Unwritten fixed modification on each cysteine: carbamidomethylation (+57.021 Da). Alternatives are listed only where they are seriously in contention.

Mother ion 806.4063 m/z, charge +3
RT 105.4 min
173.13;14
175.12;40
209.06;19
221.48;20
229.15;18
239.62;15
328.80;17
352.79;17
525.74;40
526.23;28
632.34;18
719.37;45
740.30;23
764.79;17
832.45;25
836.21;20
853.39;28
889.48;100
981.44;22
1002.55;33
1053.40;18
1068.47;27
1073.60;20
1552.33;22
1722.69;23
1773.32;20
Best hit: DLHDCVLQSLYAIGLSLEQSR [0.99]
Mods: only the fixed ones | Precursor error: -3.6 ppm | Bond coverage: 11 of 20 | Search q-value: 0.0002 | Source protein: histidine kinase (NITMOv2_0515, A0A0K2G7L0) | Organism: Nitrospira moscoviensis | Stretches of unproven order: D1-V6, L10-Y11, L17-S20
Matched peaks:
173.13;14 = unassigned
175.12;40 = y1
209.06;19 = unassigned
221.48;20 = unassigned
229.15;18 = unassigned
239.62;15 = unassigned
328.80;17 = unassigned
352.79;17 = unassigned
525.74;40 = b9-H2O++
526.23;28 = b9-NH3++
632.34;18 = y5
719.37;45 = y6
740.30;23 = b6
764.79;17 = unassigned
832.45;25 = y7
836.21;20 = unassigned
853.39;28 = b7
889.48;100 = y8
981.44;22 = b8
1002.55;33 = y9
1053.40;18 = unassigned
1068.47;27 = b9
1073.60;20 = y10
1552.33;22 = unassigned
1722.69;23 = unassigned
1773.32;20 = unassigned

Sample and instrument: The material is from Nitrospira moscoviensis. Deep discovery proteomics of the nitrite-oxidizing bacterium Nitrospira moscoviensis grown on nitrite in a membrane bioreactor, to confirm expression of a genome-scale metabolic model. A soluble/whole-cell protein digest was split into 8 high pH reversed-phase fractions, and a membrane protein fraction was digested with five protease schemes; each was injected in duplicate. Recorded for this sample: run type: fraction series; strain: M-1; genome: NZ_CP011801.1; material: cells; medium: NOB mineral salts medium with nitrite; setting: membrane bioreactor, steady state; extract: soluble protein fraction, high pH reversed-phase fractionated; fraction: high pH fraction 7. Digestion protease: trypsin. Instrument for these spectra: Q Exactive.